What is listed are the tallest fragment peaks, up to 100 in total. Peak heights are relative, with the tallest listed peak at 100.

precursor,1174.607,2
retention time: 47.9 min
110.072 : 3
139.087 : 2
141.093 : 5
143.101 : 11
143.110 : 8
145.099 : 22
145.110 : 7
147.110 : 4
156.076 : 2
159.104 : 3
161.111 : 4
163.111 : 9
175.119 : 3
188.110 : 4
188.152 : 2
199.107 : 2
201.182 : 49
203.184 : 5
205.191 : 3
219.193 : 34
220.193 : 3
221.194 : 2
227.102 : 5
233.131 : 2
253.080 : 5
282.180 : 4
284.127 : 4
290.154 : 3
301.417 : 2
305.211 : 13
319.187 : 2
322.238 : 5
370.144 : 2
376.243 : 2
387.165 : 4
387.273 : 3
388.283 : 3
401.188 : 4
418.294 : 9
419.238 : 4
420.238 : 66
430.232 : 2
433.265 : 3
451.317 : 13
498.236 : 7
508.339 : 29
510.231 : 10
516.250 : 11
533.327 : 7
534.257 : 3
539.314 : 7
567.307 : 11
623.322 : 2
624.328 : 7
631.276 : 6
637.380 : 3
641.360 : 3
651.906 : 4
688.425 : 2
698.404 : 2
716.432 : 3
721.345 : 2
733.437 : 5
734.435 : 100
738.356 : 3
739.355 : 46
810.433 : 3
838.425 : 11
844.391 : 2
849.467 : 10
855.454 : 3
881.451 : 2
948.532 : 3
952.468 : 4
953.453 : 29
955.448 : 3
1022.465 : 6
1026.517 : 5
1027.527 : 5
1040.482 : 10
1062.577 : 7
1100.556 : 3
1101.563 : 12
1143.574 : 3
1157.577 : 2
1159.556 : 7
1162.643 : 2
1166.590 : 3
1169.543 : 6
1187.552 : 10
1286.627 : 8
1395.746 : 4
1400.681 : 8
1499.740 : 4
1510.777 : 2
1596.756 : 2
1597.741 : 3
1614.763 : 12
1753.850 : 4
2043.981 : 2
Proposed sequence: (itraq8)-DFGDVN(deam)SFVNVDPEGK(itraq8) 0.90
Modifications: an iTRAQ 8-plex tag on the N-terminus, deamidation on N6 and an iTRAQ 8-plex tag on K16; Calculated monoisotopic mass: 2347.1793 Da; Cleavages seen: 15 of 15; Observed mass: 2347.199 Da; Order not fixed by the main ion series: none
Labelled peaks: 199.107 is int(PE-CO), 227.102 is int(PE), 284.127 is int(PEG), 305.211 is intact tag, 420.238 is b1, 451.317 is y1, 508.339 is y2, 539.314 is a2, 567.307 is b2, 624.328 is b3, 637.380 is y3, 716.432 is y4-H2O, 721.345 is b4-H2O, 734.435 is y4, 739.355 is b4, 810.433 is a5, 838.425 is b5, 849.467 is y5, 948.532 is y6, 953.453 is b6, 1022.465 is b7-H2O, 1040.482 is b7, 1062.577 is y7, 1159.556 is a8, 1169.543 is b8-H2O, 1187.552 is b8, 1286.627 is b9, 1395.746 is y10, 1400.681 is b10, 1499.740 is b11, 1510.777 is y11, 1596.756 is b12-H2O, 1597.741 is b12-NH3, 1614.763 is b12

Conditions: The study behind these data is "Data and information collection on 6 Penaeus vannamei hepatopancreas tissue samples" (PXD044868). The sample derives from Penaeus vannamei. Experimental condition: material: hepatopancreas; treatment: white spot syndrome virus infection; time: 12 h post infection. Proteolysis was carried out with trypsin. The instrument used was Q Exactive HF.